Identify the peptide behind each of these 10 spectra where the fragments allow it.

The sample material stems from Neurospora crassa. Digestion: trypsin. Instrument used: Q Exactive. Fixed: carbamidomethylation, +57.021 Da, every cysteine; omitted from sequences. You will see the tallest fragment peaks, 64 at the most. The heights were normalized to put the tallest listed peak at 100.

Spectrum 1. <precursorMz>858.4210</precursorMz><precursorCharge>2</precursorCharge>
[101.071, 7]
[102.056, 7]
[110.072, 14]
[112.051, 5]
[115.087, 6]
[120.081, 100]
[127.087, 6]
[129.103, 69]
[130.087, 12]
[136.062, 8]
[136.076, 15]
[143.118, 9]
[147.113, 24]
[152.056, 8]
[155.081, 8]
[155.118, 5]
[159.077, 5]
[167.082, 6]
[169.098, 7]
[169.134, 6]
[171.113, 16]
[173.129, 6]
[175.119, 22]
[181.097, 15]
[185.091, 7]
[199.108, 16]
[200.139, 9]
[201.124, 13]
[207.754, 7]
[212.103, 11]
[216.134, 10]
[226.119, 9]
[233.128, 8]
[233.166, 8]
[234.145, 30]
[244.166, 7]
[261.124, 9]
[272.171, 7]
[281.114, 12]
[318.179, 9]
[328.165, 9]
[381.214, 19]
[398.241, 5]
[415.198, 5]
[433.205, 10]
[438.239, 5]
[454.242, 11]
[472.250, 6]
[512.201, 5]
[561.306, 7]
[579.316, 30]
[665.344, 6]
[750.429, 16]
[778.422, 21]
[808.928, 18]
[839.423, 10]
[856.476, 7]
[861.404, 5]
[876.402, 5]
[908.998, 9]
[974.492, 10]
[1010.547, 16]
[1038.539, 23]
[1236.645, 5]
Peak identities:
147.113	y_1 +K
234.145	y_2 +S
381.214	y_3 +F
579.316	y_5 +PT
839.423	y_7 +PY
876.402	b_7
129.103	y_1-H2O
130.087	y_1-NH3
216.134	y_2-H2O
561.306	y_5-H2O
454.242	b_4-H3PO4
665.344	b_6-H3PO4
778.422	b_7-H3PO4
438.239	b_8-H3PO4 2+
1038.539	b_9-H3PO4
1236.645	b_11-H3PO4
808.928	p-H3PO4 2+
171.113	int. PT-CO
181.097	int. PT-H2O
199.108	int. PT
212.103	int. PN
233.128	int. PY-CO
261.124	int. PY
120.081	Imm-F
136.076	Imm-Y
Sequence: S(+79.97)IDRPNIPYPTFSK via the M+1 peak (fairly high)
Mods: phosphorylation on S1
Intensity explained: 60%
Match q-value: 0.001
Source protein: 5-Methylcytosine G/T mismatch-specific DNA glycosylase (NCU01984, Q7SE76)
Organism: Neurospora crassa
Order not shown by the fragments: S1-I7, P8-Y9, P10-T11

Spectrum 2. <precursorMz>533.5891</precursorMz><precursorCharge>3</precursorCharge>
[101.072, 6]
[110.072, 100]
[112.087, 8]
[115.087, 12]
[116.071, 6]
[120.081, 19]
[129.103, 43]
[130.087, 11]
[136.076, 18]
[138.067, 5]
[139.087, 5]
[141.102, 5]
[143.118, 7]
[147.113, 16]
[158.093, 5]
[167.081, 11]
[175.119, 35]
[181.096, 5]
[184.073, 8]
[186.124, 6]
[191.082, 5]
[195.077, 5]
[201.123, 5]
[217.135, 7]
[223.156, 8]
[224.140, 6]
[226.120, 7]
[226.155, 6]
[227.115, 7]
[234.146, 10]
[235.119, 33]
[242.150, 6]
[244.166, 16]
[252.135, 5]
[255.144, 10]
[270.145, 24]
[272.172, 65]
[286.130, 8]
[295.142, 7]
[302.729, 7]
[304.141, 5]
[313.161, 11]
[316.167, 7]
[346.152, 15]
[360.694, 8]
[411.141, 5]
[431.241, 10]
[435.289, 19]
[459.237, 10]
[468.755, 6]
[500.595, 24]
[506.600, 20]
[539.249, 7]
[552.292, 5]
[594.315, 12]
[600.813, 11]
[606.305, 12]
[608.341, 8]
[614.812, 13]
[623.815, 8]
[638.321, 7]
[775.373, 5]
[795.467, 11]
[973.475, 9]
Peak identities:
175.119	y_1 +R
272.172	y_2 +P
360.694	y_5 2+ +RYE
594.315	y_10 2+
411.141	b_3 +SRS(+79.97)
158.093	y_1-NH3
255.144	y_2-NH3
227.115	b_2-NH3
313.161	b_3-H3PO4
552.292	b_6-H3PO4
468.755	b_9-H3PO4 2+
614.812	b_11-H3PO4 2+
500.595	p-H3PO4 3+
112.087	Imm-R-NH3
136.076	Imm-Y
Sequence: SRS(+79.97)PAALDRYEPR via the M+1 peak (fairly high)
Mods: phosphorylation on S3
Intensity explained: 28%
Source protein: Arsenite resistance protein Ars2 (NCU02800, Q7SEL2)
Organism: Neurospora crassa
Order not shown by the fragments: S1-S3, P4-D8, R9-E11

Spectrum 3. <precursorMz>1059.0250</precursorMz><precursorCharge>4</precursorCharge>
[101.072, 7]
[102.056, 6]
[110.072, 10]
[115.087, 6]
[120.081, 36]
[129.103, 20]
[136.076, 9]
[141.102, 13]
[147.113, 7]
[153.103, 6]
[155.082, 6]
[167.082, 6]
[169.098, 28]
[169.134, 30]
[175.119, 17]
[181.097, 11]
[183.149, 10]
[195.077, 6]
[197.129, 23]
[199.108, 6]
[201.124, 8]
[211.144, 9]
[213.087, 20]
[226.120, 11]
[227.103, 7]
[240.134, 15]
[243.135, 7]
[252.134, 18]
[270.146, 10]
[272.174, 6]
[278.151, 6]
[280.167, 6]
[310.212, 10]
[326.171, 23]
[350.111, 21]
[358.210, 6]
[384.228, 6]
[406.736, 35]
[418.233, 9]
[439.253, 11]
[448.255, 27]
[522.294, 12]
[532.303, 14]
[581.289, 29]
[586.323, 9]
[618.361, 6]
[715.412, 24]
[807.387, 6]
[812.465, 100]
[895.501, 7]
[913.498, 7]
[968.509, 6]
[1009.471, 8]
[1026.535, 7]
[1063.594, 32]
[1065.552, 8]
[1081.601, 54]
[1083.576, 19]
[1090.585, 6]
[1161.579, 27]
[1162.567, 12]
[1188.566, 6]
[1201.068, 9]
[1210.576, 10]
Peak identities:
175.119	y_1 +R
618.361	y_6
715.412	y_7 +P
358.210	y_7 2+
812.465	y_8 +P
406.736	y_8 2+
1161.579	y_11 +PAT(+79.97)
581.289	y_11 2+
1090.585	y_21 2+
895.501	y_9-H3PO4
448.255	y_9-H3PO4 2+
1063.594	y_11-H3PO4
532.303	y_11-H3PO4 2+
240.134	b_2-H2O
1065.552	b_9-H2O
1201.068	b_22-H2O 2+
102.056	a_1
141.102	int. PA-CO
169.098	int. PA
169.134	int. PV-CO
181.097	int. PT-H2O
183.149	int. IP-CO
197.129	int. PV
199.108	int. PT
201.124	int. IS
211.144	int. IP
213.087	int. DP
227.103	int. EP
243.135	int. IE
252.134	int. APT-H2O
270.146	int. APT
310.212	int. PVI
350.111	int. PAT(+79.97)
110.072	Imm-H
120.081	Imm-F
Sequence: EKVDLFVHDPS(+79.97)EPAISHAPTPAPVIETIPAT(+79.97)PPASSVVR via the M+1 peak (very low) / EKVDLFVHDPSEPAISHAPT(+79.97)PAPVIETIPAT(+79.97)PPASSVVR via the M+1 peak (very low) / EKVDLFVHDPSEPAIS(+79.97)HAPTPAPVIETIPAT(+79.97)PPASSVVR via the M+1 peak (very low)
Localization is not certain.

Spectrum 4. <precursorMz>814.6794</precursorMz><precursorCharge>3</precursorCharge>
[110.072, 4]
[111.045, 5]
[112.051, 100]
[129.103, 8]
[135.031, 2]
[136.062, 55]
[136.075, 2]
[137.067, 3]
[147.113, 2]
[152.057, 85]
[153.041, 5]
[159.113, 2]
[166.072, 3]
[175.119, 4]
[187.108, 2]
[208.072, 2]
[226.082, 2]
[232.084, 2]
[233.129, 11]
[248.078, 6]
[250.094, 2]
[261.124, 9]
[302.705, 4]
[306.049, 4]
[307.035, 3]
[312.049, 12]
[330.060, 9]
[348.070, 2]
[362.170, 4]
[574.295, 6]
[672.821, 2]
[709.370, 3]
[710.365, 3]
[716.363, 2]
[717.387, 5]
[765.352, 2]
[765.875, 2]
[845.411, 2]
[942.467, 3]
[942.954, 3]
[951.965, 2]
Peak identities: no ion series assigned
Sequence: unknown

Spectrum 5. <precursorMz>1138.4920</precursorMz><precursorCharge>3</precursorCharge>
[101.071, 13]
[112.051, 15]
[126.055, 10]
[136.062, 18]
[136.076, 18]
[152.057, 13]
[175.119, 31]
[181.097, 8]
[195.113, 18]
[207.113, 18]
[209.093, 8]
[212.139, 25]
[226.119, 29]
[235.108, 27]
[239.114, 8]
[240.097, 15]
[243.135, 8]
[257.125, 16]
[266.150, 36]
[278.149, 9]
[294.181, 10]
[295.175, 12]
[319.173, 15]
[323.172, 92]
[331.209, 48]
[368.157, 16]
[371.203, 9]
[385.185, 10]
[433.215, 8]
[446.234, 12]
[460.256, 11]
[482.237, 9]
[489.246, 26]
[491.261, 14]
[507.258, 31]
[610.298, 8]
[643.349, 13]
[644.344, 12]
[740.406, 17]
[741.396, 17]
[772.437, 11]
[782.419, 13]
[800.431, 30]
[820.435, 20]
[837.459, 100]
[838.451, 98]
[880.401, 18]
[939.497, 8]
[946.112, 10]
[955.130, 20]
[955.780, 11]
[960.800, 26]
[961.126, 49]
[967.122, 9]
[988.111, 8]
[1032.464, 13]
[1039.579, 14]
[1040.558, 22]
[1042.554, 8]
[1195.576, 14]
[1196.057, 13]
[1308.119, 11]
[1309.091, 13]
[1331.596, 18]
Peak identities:
175.119	y_1 +R
319.173	y_3 +GS
433.215	y_4 +N
1032.464	y_10
1331.596	y_13 +GQN
235.108	b_2 +YA
207.113	a_2
101.071	Imm-Q
136.076	Imm-Y
Sequence: YAT(+79.97)PPAPQPS(+79.97)TSRPPSGLDGQNPSQSAENGSR via the M+2 peak (very low) / YAT(+79.97)PPAPQPSTS(+79.97)RPPSGLDGQNPSQSAENGSR via the M+2 peak (very low) / YAT(+79.97)PPAPQPSTSRPPS(+79.97)GLDGQNPSQSAENGSR via the M+2 peak (very low) / YAT(+79.97)PPAPQPST(+79.97)SRPPSGLDGQNPSQSAENGSR via the M+2 peak (very low)
Localization is not certain.

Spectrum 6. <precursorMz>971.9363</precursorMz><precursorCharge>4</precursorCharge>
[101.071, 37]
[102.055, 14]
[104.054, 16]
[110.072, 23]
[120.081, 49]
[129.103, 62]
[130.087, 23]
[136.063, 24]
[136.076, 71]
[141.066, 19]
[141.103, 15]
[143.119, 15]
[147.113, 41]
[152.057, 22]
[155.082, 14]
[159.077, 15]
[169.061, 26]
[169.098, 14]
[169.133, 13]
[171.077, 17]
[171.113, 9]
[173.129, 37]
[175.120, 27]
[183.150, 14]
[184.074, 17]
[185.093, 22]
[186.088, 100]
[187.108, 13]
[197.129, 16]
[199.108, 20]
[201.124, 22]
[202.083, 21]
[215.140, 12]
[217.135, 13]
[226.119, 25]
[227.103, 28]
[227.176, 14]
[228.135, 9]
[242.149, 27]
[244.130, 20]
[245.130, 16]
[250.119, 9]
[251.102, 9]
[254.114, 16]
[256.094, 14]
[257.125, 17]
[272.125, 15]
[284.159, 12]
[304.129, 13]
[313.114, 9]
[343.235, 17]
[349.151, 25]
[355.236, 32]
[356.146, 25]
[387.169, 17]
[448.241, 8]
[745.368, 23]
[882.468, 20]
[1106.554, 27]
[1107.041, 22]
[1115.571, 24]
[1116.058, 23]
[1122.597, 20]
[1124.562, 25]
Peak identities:
147.113	y_1 +K
448.241	y_4 +ATE
745.368	y_7 +PAE
1124.562	y_21 2+
186.088	b_2 +AN
349.151	b_3 +Y
129.103	y_1-H2O
130.087	y_1-NH3
169.061	b_2-NH3
254.114	int. AEA-H2O
272.125	int. AEA
101.071	Imm-Q
102.055	Imm-E
104.054	Imm-M
110.072	Imm-H
120.081	Imm-F
136.076	Imm-Y
Sequence: ANYSTTS(+79.97)LESNMQQPFYAHGNSSTATIRPAEATEK via the M+2 peak (very low) / ANYSTT(+79.97)SLESNMQQPFYAHGNSSTATIRPAEATEK via the M+2 peak (very low) / ANYST(+79.97)TSLESNMQQPFYAHGNSSTATIRPAEATEK via the M+2 peak (very low) / ANYS(+79.97)TTSLESNMQQPFYAHGNSSTATIRPAEATEK via the M+2 peak (very low)
Localization is not certain.

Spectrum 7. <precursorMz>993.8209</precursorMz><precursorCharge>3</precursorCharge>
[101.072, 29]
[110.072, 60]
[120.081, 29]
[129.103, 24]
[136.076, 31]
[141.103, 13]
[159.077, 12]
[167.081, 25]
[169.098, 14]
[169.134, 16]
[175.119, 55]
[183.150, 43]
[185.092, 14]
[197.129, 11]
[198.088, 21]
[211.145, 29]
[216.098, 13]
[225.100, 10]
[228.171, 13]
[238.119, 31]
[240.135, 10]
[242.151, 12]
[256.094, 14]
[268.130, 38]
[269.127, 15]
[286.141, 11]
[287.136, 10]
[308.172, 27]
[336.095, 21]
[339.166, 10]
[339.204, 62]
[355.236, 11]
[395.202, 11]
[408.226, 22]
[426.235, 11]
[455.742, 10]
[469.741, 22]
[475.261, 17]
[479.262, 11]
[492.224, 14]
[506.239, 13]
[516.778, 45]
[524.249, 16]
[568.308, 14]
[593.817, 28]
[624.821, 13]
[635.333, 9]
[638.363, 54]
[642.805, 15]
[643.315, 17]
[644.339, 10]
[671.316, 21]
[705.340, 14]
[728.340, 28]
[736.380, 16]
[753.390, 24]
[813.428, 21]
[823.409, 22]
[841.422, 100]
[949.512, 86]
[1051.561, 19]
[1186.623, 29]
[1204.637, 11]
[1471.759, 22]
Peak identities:
175.119	y_1 +R
638.363	y_5
753.390	y_6 +D
949.512	y_8 +PV
475.261	y_8 2+
642.805	y_11 2+ +PGT(+79.97)
308.172	b_3 +LGH
395.202	b_4 +S
524.249	b_5 +E
671.316	b_6 +F
728.340	b_7 +G
841.422	b_8 +L
469.741	b_9 2+ +P
1051.561	b_10 +I
516.778	y_9-H3PO4 2+
1186.623	y_11-H3PO4
593.817	y_11-H3PO4 2+
644.339	y_12-H3PO4 2+
1471.759	y_14-H3PO4
736.380	y_14-H3PO4 2+
506.239	b_5-H2O
823.409	b_8-H2O
624.821	b_12-H2O 2+
813.428	a_8
141.103	int. AP-CO
159.077	int. SA
167.081	int. PS-H2O
169.098	int. AP
169.134	int. PV-CO
183.150	int. LP-CO
185.092	int. PS
197.129	int. PV
198.088	int. QS-H2O
211.145	int. LP
216.098	int. QS
225.100	int. HS
240.135	int. AAP
242.151	int. IQ
268.130	int. PST-H2O
269.127	int. QSA-H2O
286.141	int. PST
287.136	int. QSA
336.095	int. PGT(+79.97)
339.204	int. PIQ
426.235	int. PIQS
568.308	int. PIQSAA
101.072	Imm-Q
110.072	Imm-H
120.081	Imm-F
Sequence: LGHSEFGLPIQSAAPSTPGT(+79.97)PVDSTFKR via the M+2 peak (fairly high)
Mods: phosphorylation on T20
Intensity explained: 84%
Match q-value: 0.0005
Source protein: Acetyl-CoA carboxylase (NCU08535, Q7SBL5)
Organism: Neurospora crassa
Order not shown by the fragments: L1-H3, Q11-T17, P18-T20, P21-V22, S24-K27

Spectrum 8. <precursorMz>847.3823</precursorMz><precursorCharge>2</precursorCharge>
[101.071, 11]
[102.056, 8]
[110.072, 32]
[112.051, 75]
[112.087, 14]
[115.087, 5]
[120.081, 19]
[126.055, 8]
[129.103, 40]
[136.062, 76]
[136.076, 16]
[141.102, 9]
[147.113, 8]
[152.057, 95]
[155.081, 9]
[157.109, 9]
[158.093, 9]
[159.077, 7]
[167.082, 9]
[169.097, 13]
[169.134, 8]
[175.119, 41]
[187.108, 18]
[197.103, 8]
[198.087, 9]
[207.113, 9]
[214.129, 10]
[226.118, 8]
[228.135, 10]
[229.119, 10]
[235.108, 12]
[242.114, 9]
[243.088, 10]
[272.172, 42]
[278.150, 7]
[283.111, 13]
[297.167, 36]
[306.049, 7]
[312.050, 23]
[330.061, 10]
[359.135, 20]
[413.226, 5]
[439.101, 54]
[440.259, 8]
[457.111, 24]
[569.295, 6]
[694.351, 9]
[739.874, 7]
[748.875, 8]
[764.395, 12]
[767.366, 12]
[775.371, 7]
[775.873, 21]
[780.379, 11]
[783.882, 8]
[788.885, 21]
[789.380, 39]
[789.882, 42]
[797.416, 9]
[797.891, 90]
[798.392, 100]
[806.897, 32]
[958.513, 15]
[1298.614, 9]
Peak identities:
175.119	y_1 +R
413.226	y_3 +HT
1298.614	y_12
214.129	b_2 +RG
157.109	y_1-H2O
158.093	y_1-NH3
197.103	b_2-NH3
297.167	b_3-H3PO4
797.891	p-H3PO4 2+
110.072	Imm-H
112.087	Imm-R-NH3
120.081	Imm-F
136.076	Imm-Y
798.392	p-H3PO4 2+ M+1
Sequence: RGT(+79.97)GTGTGTTFYHTR via the M+1 peak (low)

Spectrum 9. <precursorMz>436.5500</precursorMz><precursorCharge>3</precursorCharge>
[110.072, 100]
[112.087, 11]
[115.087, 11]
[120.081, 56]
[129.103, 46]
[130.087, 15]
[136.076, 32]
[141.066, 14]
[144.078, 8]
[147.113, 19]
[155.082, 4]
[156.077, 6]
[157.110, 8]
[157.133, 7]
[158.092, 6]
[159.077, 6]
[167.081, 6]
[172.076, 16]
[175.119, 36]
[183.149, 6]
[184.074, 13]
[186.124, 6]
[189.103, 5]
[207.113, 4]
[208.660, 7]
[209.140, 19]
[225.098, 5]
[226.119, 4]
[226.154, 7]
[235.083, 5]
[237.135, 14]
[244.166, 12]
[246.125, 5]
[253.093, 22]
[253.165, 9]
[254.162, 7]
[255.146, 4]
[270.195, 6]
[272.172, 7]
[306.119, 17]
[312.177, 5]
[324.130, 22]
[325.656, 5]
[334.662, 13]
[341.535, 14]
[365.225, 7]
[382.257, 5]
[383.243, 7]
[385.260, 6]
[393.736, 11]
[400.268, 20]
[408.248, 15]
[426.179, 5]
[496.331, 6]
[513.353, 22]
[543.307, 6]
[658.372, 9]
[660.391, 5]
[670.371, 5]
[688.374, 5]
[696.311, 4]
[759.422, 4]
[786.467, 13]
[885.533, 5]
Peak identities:
147.113	y_1 +K
244.166	y_2 +P
400.268	y_3 +R
513.353	y_4 +L
324.130	b_3 +ADH
129.103	y_1-H2O
130.087	y_1-NH3
226.154	y_2-H2O
382.257	y_3-H2O
383.243	y_3-NH3
496.331	y_4-NH3
365.225	y_6-H3PO4 2+
786.467	y_7-H3PO4
393.736	y_7-H3PO4 2+
885.533	y_8-H3PO4
306.119	b_3-H2O
696.311	b_7-H3PO4
159.077	a_2
209.140	int. HV-CO
225.098	int. DH-CO
237.135	int. HV
253.093	int. DH
254.162	int. RP
270.195	int. LR
110.072	Imm-H
112.087	Imm-R-NH3
120.081	Imm-F
Sequence: ADHVGS(+79.97)FLRPK via the M+1 peak (high)
Mods: phosphorylation on S6
Intensity explained: 59%
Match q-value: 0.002
Source protein: Methionine synthase (NCU10020, Q7S0I6)
Organism: Neurospora crassa
Order not shown by the fragments: A1-H3, V4-F7

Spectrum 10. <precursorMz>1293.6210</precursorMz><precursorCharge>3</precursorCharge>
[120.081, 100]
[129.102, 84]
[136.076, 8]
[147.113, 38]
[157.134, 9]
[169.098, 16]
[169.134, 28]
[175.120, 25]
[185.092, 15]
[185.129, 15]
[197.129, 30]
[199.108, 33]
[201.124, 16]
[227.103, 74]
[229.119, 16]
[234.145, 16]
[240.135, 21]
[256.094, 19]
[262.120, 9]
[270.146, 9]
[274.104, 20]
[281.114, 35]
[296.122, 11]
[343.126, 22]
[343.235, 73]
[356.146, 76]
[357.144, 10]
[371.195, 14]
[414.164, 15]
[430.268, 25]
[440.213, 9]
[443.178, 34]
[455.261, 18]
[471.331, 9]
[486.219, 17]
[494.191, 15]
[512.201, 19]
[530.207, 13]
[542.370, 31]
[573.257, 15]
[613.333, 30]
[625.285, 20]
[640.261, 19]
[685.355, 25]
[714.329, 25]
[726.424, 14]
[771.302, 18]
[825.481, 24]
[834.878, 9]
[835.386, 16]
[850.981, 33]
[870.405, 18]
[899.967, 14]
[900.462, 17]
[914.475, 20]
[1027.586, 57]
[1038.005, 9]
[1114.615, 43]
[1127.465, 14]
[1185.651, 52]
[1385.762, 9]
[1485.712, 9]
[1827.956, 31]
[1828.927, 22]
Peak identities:
147.113	y_1 +K
343.235	y_3 +PV
471.331	y_4 +K
542.370	y_5 +A
1027.586	y_10
1114.615	y_11 +S
1185.651	y_12 +A
1385.762	y_14 +SI
1827.956	y_18
914.475	y_18 2+
274.104	b_3 +ASD
129.102	y_1-H2O
825.481	y_8-H2O
256.094	b_3-H2O
414.164	b_5-H3PO4
640.261	b_7-H3PO4
771.302	b_8-H3PO4
1127.465	b_11-H3PO4
834.878	b_16-H3PO4 2+
870.405	b_17-H3PO4 2+
356.146	int. PEE
371.195	int. PSSV
443.178	int. PEES
486.219	int. PSSVD
835.386	b_16-H3PO4 2+ M+1
Sequence: ASDAS(+79.97)PEMEQVKGNELAIVPEESSIASPSSVDAKPVK via the M+2 peak (fairly high)
Mods: phosphorylation on S5
Intensity explained: 47%
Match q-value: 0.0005
Source protein: Peptidase S59 domain-containing protein (NCU04784, Q7S6Q1)
Organism: Neurospora crassa
Order not shown by the fragments: A1-D3, A4-V19, P20-S23, S24-I25, P28-D32, P35-V36